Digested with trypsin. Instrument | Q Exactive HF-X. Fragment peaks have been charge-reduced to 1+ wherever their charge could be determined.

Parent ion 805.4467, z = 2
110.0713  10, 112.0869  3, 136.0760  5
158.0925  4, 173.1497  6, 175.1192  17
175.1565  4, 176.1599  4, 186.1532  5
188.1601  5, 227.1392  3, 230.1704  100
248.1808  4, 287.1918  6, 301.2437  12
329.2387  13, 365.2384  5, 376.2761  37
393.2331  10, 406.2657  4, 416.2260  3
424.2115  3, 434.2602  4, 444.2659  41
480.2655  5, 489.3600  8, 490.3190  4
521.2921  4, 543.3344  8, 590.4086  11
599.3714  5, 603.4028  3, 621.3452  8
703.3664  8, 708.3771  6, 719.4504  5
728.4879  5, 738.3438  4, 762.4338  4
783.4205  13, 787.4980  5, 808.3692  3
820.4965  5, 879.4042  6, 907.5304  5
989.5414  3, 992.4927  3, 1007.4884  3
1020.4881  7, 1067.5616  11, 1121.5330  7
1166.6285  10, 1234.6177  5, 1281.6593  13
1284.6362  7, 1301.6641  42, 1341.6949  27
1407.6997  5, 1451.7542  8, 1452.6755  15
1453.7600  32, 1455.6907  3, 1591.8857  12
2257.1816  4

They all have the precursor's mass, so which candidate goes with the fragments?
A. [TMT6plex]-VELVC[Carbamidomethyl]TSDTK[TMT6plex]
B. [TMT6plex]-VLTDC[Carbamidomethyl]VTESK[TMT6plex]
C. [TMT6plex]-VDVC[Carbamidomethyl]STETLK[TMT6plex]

Answer: C ([TMT6plex]-VDVC[Carbamidomethyl]STETLK[TMT6plex]). Matched b and y ions per candidate: 4 for A, 4 for B and 16 for C.

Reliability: 99%
Peak labels: 230.1704 [cleaved tag] | 444.2659 [b2] | 376.2761 [y1] | 1281.6593 [y9] | 329.2387 [b1] | 301.2437 [a1] | 1067.5616 [y7] | 590.4086 [y3] | 1166.6285 [y8] | 543.3344 [b3] | 489.3600 [y2] | 703.3664 [b4] | 1020.4881 [b7] | 1121.5330 [b8] | 1234.6177 [b9] | 907.5304 [y6] | 719.4504 [y4] | 820.4965 [y5] | 992.4927 [a7]